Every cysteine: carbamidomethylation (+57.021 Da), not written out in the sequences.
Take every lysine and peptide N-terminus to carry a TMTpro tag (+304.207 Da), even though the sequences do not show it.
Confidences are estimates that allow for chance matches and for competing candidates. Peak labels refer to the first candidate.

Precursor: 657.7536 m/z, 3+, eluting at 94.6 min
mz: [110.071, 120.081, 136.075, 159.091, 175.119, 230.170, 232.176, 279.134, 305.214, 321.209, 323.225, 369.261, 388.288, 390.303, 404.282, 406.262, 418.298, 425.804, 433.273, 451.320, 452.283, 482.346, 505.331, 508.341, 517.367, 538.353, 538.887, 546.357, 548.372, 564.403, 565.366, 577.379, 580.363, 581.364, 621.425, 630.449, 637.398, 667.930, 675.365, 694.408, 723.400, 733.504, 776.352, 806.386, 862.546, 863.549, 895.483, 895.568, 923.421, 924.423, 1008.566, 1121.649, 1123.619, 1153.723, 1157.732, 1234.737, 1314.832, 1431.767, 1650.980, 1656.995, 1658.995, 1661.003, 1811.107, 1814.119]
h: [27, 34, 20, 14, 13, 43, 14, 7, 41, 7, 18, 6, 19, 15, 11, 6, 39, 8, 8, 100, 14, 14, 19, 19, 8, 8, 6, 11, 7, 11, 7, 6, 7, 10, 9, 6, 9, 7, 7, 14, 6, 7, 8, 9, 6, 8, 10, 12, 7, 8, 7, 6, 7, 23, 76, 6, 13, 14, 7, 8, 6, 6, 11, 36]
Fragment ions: 451.320 y_1+ +K, 637.398 y_2+ +W, 895.483 y_4+ +EE, 1008.566 y_5+ +I, 1121.649 y_6+ +L, 1234.737 y_7+ +I, 369.261 b_1++ +K, 425.804 b_2++ +I, 482.346 b_3++ +L, 538.887 b_4++ +I, 667.930 b_6++ +EE, 159.091 W immonium, 305.214 cleaved tag
Call: KILIEEWK (confidence 99%)
PTMs: only the fixed ones | Molecular formula: C75[13C]21H158N14[15N]6O22 | Calculated mass: 1970.2386 Da | Precursor error: +0.2 ppm | Backbone bonds with an ion: 6 of 7 | Observed mass: 1970.239 Da | Stretches of unproven order: none

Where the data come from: The sample was sourced from Mus musculus. Conditions of this sample: material: chondrocytes; extract: total protein (unenriched); fraction: 06. The sample was digested using trypsin. Instrument for these spectra: Orbitrap Fusion Lumos.